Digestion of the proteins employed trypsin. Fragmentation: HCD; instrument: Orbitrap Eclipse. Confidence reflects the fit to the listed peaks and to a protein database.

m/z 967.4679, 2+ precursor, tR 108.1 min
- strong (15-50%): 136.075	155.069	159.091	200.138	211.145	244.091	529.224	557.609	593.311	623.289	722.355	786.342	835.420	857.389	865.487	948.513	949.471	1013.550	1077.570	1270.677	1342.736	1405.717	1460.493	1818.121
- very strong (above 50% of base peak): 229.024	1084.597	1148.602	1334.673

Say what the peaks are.
159.09 → immonium W
244.09 → NE internal
529.22 → b5
593.31 → y5
722.36 → y6
786.34 → b7
835.42 → y7
857.39 → b8
948.51 → y8
1077.57 → y9
1084.60 → y10-CH4SO
1148.60 → y10
1270.68 → y11-CH4SO
1334.67 → y11
1405.72 → y12

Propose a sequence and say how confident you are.
DGLNEAWAELLELM(+15.99)GTR - 0.99